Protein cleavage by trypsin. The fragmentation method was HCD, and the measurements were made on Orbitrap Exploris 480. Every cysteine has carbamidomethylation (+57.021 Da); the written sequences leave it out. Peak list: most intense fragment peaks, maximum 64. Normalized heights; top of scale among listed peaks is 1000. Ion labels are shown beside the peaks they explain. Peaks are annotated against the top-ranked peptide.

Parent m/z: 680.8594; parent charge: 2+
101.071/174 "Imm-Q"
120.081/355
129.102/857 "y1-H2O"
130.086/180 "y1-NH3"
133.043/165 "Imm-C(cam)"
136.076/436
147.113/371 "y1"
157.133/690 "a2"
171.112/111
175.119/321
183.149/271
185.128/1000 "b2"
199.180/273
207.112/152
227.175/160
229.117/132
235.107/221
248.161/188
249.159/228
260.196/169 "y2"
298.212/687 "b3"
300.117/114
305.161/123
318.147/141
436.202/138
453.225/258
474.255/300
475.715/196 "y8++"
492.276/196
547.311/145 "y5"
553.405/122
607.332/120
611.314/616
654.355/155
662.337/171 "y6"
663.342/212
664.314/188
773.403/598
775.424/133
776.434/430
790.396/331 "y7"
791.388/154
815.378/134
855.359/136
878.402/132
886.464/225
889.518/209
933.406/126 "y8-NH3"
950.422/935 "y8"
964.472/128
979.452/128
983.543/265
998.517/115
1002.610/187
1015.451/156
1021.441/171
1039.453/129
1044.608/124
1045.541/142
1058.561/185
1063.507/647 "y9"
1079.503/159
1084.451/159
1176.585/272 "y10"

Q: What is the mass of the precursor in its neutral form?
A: Using (m/z − 1.00728) × 2, the mass is 1359.704 Da.

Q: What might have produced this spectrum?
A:
* ALLLCQDADTLK (confidence 0.99)

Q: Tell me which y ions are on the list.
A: y1, y2, y5, y6, y7, y8, y9 and y10.

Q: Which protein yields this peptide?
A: Iron-only hydrogenase maturation rSAM protein HydE (HMPREF2531_01042, A0A139LR64, Bacteroides intestinalis), residues 31 to 42 (not unique: other genes encoding it, 2).

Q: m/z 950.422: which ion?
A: m/z: 950.422 | Ion: y8 | Description: the last 8 residues (CQDADTLK), charge 1+

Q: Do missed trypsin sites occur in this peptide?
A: Missed sites: 0.